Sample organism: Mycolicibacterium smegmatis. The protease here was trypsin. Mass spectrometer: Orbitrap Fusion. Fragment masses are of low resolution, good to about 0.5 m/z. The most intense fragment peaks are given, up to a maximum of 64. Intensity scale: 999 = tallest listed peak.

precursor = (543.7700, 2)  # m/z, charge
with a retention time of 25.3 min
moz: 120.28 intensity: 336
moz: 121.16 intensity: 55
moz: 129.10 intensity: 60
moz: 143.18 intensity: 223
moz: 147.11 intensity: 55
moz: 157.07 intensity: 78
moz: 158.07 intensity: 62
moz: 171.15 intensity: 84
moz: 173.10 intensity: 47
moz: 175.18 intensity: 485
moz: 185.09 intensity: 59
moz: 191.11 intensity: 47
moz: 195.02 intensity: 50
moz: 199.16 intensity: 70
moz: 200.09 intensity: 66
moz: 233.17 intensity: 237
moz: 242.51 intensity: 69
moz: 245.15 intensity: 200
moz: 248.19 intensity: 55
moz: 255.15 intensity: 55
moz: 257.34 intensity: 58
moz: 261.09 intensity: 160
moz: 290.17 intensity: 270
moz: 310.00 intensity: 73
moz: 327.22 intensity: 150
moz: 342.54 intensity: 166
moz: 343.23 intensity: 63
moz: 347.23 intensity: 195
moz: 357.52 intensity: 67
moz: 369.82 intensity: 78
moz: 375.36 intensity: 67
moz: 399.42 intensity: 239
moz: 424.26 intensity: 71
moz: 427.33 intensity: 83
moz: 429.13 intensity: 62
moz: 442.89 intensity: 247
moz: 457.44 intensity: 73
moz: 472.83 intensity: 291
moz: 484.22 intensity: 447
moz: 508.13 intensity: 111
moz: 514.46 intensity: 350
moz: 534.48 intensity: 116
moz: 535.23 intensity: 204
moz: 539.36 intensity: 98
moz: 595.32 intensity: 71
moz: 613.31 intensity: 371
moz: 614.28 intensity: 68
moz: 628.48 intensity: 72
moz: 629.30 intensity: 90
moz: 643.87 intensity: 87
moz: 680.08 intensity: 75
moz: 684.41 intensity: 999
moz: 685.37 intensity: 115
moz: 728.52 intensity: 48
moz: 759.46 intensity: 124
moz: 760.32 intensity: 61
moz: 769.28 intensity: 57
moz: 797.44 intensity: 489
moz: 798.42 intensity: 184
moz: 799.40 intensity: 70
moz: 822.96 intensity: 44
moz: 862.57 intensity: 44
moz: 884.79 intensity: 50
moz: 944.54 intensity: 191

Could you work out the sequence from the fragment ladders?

Precursor m/z 543.7700, charge 2+, neutral mass 1085.525 Da.

y series, C-terminal residue first, counted from water plus a proton (19.018):
y1 175.18: +156.16 = R
y3 347.23: +172.05 = perhaps A + T, or D + G (order unknown)
y4 484.22: +136.99 = H
y5 613.31: +129.09 = E
y6 684.41: +71.10 = A
y7 797.44: +113.03 = L/I
y8 944.54: +147.10 = F
Interval from the last y ion to the full peptide (MH+): 141.99 = perhaps A + A

Combined: [gap 141.99]FLAEH[gap 172.05]R. These steps give only the mass of each gap. I and L are not distinguished.

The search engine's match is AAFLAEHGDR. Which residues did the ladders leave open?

AA accounts for the 141.99 gap (calc. 142.074).
GD accounts for the 172.05 gap (calc. 172.048).
Whole peptide: calculated 1085.525 Da, measured 1085.525.

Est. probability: 99%
Annotated peaks: 684.41 is y6; 797.44 is y7; 175.18 is y1; 484.22 is y4; 613.31 is y5; 120.28 is immonium F; 472.83 is y8++; 290.17 is y2 or b3; 399.42 is y7++ or b8++; 143.18 is b2; 347.23 is y3; 944.54 is y8; 798.42 is y7 M+1; 685.37 is y6 M+1; 157.07 is y1-H2O; 595.32 is y5-H2O; 614.28 is y5 M+1; 375.36 is a4